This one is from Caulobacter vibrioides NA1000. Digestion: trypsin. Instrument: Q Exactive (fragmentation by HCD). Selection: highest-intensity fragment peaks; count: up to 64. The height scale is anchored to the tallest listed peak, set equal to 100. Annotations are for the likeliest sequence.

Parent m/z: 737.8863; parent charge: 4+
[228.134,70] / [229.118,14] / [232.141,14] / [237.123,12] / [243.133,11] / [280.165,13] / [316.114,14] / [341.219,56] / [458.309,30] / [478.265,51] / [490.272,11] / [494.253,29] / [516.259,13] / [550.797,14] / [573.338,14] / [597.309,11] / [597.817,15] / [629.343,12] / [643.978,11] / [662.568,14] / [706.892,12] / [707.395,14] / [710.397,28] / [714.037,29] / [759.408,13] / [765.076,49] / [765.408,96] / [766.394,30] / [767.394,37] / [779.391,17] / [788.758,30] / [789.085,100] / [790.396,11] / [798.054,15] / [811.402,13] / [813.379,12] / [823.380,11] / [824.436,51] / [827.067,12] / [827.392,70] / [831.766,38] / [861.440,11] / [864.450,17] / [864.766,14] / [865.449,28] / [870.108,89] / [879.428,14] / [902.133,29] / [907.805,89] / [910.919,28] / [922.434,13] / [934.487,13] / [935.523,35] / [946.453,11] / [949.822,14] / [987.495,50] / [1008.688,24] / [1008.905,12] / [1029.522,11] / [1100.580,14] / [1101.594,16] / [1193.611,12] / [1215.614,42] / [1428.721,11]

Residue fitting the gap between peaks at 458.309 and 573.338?
That is a gap of 115.029, so it matches aspartate (D) (residue mass 115.027).

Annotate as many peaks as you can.
y2+ at 232.14; y4+ at 458.31; y5+ at 573.34; y6+ at 710.40; y7+ at 824.44; y8+ at 987.50; y8++ at 494.25; y9+ at 1100.58; y9++ at 550.80; y10+ at 1215.61; y12+ at 1428.72; y21+++ at 765.08; y22+++ at 788.76; y23+++ at 831.77; y24+++ at 870.11; y25+++ at 907.81; b2+ at 228.13; b3+ at 341.22; int. LD at 229.12; int. DEA at 316.11; y21+++ 13C at 765.41

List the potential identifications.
{"NLLDEAPPRVLGSSANVDLYNHDLIGR": "high"}

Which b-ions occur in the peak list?
b2 and b3.

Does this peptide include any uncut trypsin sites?
1, C-terminal to R9.

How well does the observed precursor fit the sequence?
The deviation from the calculated m/z of 737.8861 is +0.3 ppm.